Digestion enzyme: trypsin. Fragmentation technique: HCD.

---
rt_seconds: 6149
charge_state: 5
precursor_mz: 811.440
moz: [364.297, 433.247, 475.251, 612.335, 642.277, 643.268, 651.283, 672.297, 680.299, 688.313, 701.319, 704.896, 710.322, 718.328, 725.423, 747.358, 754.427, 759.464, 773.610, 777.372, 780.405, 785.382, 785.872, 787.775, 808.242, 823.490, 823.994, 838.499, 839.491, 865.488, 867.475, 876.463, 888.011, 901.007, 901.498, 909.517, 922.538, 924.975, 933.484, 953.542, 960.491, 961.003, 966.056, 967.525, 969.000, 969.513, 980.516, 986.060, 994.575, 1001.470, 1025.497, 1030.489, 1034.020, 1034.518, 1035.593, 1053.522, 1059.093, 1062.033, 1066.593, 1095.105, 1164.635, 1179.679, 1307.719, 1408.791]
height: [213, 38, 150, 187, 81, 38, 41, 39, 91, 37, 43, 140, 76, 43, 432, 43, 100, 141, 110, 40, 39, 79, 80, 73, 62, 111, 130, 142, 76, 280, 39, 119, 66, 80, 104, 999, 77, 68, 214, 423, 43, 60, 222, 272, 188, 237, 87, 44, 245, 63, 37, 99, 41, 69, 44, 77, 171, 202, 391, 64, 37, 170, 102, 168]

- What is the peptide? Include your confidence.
  (carb)-LARDILIDPIRVVQGDIGEANEDVTQIVEILHSGPSK
How sure: firm

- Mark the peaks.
  475.25 = y5, 704.90 = y13++, 725.42 = b6, 754.43 = y14++, 759.46 = b13++, 823.49 = b14++, 823.99 = b14++ isotope, 876.46 = y16++, 901.01 = b16-NH3++, 909.52 = b16++, 924.98 = y17-NH3++, 933.48 = y17++, 953.54 = b8, 960.49 = y18-NH3++, 966.06 = b17++, 967.53 = y9, 969.00 = y18++, 986.06 = b18-NH3++, 994.58 = b18++, 1053.52 = y20-NH3++, 1059.09 = b19++, 1062.03 = y20++, 1066.59 = y10, 1179.68 = y11, 1307.72 = y12, 1408.79 = y13